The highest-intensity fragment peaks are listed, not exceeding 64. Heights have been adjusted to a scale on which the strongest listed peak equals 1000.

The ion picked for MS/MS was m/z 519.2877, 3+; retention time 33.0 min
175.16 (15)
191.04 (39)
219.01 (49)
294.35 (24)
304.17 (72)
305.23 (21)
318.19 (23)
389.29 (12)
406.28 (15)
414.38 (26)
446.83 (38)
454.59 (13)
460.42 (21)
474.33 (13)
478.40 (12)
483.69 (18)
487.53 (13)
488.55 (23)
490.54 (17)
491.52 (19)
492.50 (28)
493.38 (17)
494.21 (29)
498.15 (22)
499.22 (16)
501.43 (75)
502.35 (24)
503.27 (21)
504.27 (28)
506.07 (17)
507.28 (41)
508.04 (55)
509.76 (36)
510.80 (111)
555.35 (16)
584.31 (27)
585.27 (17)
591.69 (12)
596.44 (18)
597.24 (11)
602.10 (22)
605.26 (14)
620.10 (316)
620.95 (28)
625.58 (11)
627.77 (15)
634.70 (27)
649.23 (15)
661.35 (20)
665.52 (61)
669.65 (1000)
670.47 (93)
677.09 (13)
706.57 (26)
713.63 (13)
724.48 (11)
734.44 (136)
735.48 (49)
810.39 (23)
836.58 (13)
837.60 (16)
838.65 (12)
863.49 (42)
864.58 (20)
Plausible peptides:
  SMVAQVEHTIVITK, probability 0.99
Chemical formula: C68H118N18O21S
Calculated mass: 1554.8440 Da
Error: -1.7 ppm
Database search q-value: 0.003
Protein's organism: Bacillus subtilis
Observed mass: 1554.841 Da
Order taken from the database: Q5-T9, V11-K14
Explained peaks: 191.04 = a2 | 219.01 = b2 | 318.19 = b3 | 460.42 = y4 | 492.50 = b9^2 | 584.31 = y10^2 | 620.10 = y11^2 | 669.65 = y12^2 | 734.44 = y13^2

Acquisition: Origin (species): Bacillus subtilis subsp. subtilis str. 168. Sample details: strain: 168 trp+; material: cells (intracellular proteins); extract: Lys-C digest; method: LTQ Orbitrap Elite, CID. The data were collected using CID fragmentation. MS2 resolution: low (0.5 m/z tolerance).